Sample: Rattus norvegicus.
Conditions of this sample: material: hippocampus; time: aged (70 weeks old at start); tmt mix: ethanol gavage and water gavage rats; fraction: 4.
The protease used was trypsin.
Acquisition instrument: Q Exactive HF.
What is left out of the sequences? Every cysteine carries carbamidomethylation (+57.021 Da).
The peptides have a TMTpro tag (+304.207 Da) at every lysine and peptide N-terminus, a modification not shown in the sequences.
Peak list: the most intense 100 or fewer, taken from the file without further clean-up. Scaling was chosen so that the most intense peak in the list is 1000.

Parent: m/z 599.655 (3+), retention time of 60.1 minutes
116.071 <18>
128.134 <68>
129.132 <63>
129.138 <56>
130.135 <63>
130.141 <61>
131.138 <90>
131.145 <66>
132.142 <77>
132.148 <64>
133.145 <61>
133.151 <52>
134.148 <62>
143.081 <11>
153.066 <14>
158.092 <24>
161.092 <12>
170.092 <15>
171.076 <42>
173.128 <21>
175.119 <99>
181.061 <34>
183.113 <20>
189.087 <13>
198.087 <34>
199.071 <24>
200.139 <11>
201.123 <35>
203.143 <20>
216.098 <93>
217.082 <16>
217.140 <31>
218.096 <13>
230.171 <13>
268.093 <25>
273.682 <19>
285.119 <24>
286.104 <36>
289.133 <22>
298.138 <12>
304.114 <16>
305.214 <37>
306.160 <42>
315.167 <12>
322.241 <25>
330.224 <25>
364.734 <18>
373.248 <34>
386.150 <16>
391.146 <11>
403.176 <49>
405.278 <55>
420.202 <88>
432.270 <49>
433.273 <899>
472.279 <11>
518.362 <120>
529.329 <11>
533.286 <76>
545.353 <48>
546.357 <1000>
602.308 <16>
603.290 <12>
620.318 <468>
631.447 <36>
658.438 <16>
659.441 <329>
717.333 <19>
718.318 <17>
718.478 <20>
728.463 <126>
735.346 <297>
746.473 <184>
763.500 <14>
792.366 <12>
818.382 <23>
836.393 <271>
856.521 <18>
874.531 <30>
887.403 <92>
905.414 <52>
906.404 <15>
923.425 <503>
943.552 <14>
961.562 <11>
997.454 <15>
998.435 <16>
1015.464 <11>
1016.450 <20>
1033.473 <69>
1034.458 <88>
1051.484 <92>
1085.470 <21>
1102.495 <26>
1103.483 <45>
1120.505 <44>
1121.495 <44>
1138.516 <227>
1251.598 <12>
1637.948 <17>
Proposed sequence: QILSQSTDSLNMR
Confidence: 99%
Molecular formula: C68[13C]7H130N20[15N]2O26S
Explained intensity: 89%
Bond coverage: 12 of 12
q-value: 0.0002
Precursor neutral mass: 1795.943 Da
Peaks accounted for:
- b2, 546.36
- b1, 433.27
- y8, 923.43
- y5, 620.32
- b3, 659.44
- y6, 735.35
- y7, 836.39
- y10, 1138.52
- b4, 746.47
- b4-H2O, 728.46
- a2, 518.36
- y1, 175.12
- SQ internal, 216.10
- y9, 1051.48
- reporter ion, 131.14
- y3, 420.20
- y9-NH3, 1034.46
- reporter ion, 132.14
- y4, 533.29
- y9-H2O, 1033.47
- reporter ion, 128.13
- reporter ion, 131.15
- reporter ion, 132.15
- reporter ion, 130.14
- reporter ion, 129.13
- reporter ion, 134.15
- reporter ion, 130.14
- reporter ion, 133.15
- reporter ion, 129.14
- a1, 405.28
- y8-H2O, 905.41
- reporter ion, 133.15
- y3-NH3, 403.18
- y10-NH3, 1121.50
- y10-H2O, 1120.51
- ST-H2O internal, 171.08
- y2, 306.16
- tag ion, 305.21
- STD-H2O internal, 286.10
- a3, 631.45
- LS internal, 201.12
- SQ-H2O internal, 198.09
- b5, 874.53
- y1-NH3, 158.09
- TD-H2O internal, 199.07
- y7-H2O, 818.38
- y2-NH3, 289.13
- LS-CO internal, 173.13
- a4, 718.48
- LS-H2O internal, 183.11
- y6-H2O, 717.33
- b5-H2O, 856.52
- y6-NH3, 718.32
- TD internal, 217.08
- y5-H2O, 602.31
- STD internal, 304.11
- y8-NH3, 906.40
- b6-H2O, 943.55
- ST internal, 189.09
- SLN internal, 315.17
- y11, 1251.60
- y5-NH3, 603.29
- ST-CO internal, 161.09
- b6, 961.56
- STDS internal, 391.15
- b2-NH3, 529.33